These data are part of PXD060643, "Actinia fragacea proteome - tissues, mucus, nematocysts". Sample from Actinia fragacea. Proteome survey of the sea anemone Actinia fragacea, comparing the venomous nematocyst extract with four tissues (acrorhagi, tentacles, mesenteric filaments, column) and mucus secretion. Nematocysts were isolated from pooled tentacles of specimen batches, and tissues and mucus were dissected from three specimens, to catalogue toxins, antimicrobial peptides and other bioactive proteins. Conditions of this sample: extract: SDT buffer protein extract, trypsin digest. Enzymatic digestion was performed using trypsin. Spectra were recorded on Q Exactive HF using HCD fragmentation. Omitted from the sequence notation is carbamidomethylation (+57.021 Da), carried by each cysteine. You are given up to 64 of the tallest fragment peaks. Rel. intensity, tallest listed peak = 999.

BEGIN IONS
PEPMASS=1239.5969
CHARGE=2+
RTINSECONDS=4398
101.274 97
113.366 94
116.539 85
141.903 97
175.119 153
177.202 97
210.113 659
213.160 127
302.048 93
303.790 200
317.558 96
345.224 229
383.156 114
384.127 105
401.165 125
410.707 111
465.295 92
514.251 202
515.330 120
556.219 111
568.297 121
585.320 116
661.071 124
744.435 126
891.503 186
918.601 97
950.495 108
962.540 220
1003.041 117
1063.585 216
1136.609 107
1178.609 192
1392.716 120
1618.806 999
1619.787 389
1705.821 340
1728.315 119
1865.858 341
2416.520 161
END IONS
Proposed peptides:
  LVEDGVCSPEDVDTAFTQGLGLR	0.99
Modifications: only the fixed ones; Formula: C105H168N28O39S; Bonds covered: 14 of 22; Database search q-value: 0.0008; Protein: Lambda-crystallin-like isoform X1 (LOC116303602, A0A6P8IQ58)
Fragment ions:
y15: 1618.806
y17: 1865.858
y16: 1705.821
y3: 345.224
y9: 962.540
y10: 1063.585
b5: 514.251
y11: 1178.609
y8: 891.503
y1: 175.119
b2: 213.160
y7: 744.435
int. VEDG: 401.165
y5: 515.330
y13: 1392.716